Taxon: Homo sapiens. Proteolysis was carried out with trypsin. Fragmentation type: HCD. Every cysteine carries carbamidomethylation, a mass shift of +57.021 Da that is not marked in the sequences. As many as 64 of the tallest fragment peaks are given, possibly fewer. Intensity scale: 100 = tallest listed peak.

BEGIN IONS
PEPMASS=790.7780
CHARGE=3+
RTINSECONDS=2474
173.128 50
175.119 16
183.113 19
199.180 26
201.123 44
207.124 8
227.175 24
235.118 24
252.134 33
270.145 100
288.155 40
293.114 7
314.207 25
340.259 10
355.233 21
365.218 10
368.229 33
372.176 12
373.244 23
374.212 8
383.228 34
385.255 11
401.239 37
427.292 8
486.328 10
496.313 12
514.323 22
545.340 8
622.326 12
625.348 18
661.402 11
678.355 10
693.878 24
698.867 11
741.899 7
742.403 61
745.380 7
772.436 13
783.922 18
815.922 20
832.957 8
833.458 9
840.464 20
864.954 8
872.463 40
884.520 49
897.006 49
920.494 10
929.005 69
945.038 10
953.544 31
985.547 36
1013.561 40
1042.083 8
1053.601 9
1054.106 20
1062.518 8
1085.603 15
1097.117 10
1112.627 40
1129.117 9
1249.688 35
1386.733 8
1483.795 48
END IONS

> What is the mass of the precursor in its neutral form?
Using (m/z − 1.00728) × 3, the mass is 2369.312 Da.

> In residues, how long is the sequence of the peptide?
It has 20 residues.

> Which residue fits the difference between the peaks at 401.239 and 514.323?
The separation is 113.084, consistent with leucine or isoleucine (L/I) at residue mass 113.084.

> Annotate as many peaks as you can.
a2 173.128
b2-18 183.113
int(LI-28) 199.180
b2 201.123
int(PH-28) 207.124
int(LI) 227.175
int(PH) 235.118
b3-18 270.145
b3 288.155
int(SLI) 314.207
int(LII) 340.259
int(PHH) 372.176
a4 373.244
int(ILM[+15.9949]) 374.212
b4-18 383.228
b4 401.239
int(SLII) 427.292
a5 486.328
b5-18 496.313
b5 514.323
y4 545.340
y10^2+ 625.348
y11^2+ 693.878
y12^2+ 742.403
y13-64^2+ 783.922
y13^2+ 815.922
y14-64^2+ 840.464
y14^2+ 872.463
y7 884.520
y15-64^2+ 897.006
y15-17^2+ 920.494
y15^2+ 929.005
y16-64^2+ 953.544
y16^2+ 985.547
y8 1013.561
y17^2+ 1042.083
y18-64^2+ 1053.601
y18-64^2+ isotope 1054.106
y18^2+ 1085.603
y19-64^2+ 1097.117
y9 1112.627
y19^2+ 1129.117
y10 1249.688
y12 1483.795

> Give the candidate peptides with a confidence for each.
LSSLIILM[+15.9949]PHHVEPLERLEK
Conf.: 0.99
Next best: n/a